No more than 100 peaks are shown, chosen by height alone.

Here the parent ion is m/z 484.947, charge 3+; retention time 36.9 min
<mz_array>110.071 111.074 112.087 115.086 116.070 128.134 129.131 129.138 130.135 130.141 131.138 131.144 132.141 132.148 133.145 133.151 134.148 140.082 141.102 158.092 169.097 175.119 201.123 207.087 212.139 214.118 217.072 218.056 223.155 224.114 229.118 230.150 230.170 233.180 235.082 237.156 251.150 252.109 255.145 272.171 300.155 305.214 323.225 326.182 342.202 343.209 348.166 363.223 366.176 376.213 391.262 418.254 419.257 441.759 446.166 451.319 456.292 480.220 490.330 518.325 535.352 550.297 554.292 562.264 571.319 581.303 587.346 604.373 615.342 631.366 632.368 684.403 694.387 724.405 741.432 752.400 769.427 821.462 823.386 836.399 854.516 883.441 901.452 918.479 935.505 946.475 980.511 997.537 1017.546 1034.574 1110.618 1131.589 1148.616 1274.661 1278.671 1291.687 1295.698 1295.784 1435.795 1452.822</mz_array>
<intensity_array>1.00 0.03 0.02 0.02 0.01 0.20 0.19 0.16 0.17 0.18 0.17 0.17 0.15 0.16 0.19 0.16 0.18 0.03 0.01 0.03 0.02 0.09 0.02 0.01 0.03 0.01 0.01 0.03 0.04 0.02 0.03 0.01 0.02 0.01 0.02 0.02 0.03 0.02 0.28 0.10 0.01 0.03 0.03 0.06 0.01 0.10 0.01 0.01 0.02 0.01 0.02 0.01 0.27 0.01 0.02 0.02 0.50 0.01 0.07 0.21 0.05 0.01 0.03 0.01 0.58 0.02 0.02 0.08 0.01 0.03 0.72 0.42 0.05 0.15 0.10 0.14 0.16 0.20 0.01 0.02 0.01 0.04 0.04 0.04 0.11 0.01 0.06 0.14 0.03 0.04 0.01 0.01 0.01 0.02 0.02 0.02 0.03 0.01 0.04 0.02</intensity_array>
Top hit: [TMTpro]-NVNHLDIAPR (prob. 0.99)
Mods: a TMTpro tag on the N-terminus | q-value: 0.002 | Neutral mass: 1451.819 Da
Identified fragments:
110.071: immonium H
632.368: b3
571.319: y5
456.292: y4
684.403: y6
255.145: y2-17
419.257: b1
518.325: b2
128.134: tag reporter
821.462: y7
129.131: tag reporter
133.145: tag reporter
134.148: tag reporter
130.141: tag reporter
130.135: tag reporter
131.138: tag reporter
131.144: tag reporter
769.427: b4
132.148: tag reporter
133.151: tag reporter
129.138: tag reporter
132.141: tag reporter
752.400: b4-17
997.537: b6
935.505: y8
343.209: y3
272.171: y2
741.432: a4
175.119: y1
604.373: a3
490.330: a2
980.511: b6-17
326.182: y3-17
918.479: y8-17
1034.574: y9
223.155: int. HL-28
251.150: int. HL
158.092: y1-17
111.074: immonium H 13C
305.214: cleaved tag
1017.546: y9-17
229.118: int. LD
554.292: y5-17
252.109: int. NH
1452.822: precursor
391.262: a1
201.123: int. LD-28
112.087: immonium R-17
366.176: int. HLD
224.114: int. NH-28
169.097: int. AP
342.202: int. LDI
141.102: int. AP-28
480.220: int. NHLD
441.759: b5^2
300.155: int. DIA
214.118: int. VN
1110.618: b7
376.213: b4-18^2
615.342: b3-17

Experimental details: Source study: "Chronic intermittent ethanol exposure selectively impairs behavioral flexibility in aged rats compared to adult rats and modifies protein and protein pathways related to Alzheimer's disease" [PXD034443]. The sample material stems from Rattus norvegicus. Recorded for this sample: material: hippocampus; time: aged (70 weeks old at start); tmt mix: ethanol gavage and water gavage rats; fraction: 23. Digestion was done with trypsin. The measurements were made on Q Exactive HF.